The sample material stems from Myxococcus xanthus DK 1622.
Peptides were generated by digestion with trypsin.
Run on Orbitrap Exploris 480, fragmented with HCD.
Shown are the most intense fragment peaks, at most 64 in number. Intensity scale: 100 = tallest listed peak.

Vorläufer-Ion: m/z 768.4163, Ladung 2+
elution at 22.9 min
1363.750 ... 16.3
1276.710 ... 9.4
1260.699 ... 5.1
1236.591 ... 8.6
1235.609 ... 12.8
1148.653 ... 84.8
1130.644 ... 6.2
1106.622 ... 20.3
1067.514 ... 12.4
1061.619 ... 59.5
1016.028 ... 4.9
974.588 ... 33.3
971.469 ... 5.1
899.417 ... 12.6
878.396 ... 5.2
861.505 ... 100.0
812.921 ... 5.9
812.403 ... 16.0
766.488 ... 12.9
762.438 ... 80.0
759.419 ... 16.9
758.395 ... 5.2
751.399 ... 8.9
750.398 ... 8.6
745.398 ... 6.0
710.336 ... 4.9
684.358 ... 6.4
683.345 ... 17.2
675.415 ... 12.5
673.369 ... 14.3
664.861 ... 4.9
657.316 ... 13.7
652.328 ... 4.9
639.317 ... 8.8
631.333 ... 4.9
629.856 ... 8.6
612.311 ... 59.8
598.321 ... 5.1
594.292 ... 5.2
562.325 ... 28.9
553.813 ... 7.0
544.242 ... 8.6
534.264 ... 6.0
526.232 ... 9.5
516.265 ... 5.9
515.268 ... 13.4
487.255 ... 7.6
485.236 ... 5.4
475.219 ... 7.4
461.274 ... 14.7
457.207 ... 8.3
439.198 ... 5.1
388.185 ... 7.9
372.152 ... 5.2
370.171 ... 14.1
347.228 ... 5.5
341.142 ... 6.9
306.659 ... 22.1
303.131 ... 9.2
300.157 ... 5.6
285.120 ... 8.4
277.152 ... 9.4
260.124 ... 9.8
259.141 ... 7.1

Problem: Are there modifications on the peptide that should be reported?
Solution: None to report.

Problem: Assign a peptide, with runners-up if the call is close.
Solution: TASQSSIVSITNVTK [confident]

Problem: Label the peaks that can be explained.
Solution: b3 260.124 | SQS-18 internal 285.120 | SQS internal 303.131 | y3 347.228 | b4-18 370.171 | b4 388.185 | b5-18 457.207 | y4 461.274 | b5 475.219 | b6-18 544.242 | y5 562.325 | y12-18^2+ 629.856 | b7-18 657.316 | y13-18^2+ 673.369 | y6 675.415 | y7-17 745.398 | prec-18^2+ 759.419 | y7 762.438 | y8 861.505 | y9 974.588 | y10 1061.619 | y11-18 1130.644 | y11 1148.653 | y12 1276.710 | y13 1363.750

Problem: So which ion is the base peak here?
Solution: m/z 861.505 = y8; the last 8 residues (VSITNVTK), charge 1+.

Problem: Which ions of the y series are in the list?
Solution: y3, y4, y5, y6, y7, y8, y9, y10, y11, y12 and y13.

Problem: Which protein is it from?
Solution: ABC transporter, ATP-binding protein (MXAN_2430, Q1D9M3), residues 4 to 18.